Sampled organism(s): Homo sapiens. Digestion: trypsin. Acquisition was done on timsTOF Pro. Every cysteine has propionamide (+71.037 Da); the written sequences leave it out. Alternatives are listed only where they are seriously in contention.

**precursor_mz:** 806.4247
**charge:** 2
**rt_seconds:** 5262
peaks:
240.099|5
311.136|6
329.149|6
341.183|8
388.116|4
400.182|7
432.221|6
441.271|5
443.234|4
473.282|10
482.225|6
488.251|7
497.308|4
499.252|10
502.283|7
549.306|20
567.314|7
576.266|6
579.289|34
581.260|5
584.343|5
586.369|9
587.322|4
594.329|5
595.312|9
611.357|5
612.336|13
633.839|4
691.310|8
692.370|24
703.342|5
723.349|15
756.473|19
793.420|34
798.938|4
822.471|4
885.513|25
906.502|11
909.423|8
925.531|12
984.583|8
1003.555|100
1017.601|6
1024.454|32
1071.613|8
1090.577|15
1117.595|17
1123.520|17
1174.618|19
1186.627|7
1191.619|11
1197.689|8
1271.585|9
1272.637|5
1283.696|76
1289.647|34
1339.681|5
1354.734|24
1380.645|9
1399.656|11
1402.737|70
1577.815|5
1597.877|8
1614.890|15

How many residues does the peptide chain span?
Residue count: 15.

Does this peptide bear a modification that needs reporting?
None.

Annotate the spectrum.
240.10 [b2-H2O] | 311.14 [b3-H2O] | 329.15 [b3] | 473.28 [y4] | 586.37 [y5] | 633.84 [y12-NH3²⁺] | 756.47 [y7] | 885.51 [y8] | 984.58 [y9] | 1071.61 [y10] | 1283.70 [y12] | 1354.73 [y13]

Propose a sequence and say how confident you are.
{"EQAPDSVEGLLNALR": 0.99}

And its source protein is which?
CYFIP-related Rac1 interactor A (CYRIA, Q9H0Q0), residues 289 to 303.

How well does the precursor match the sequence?
The expected m/z is 806.4205, making the error +5.2 ppm.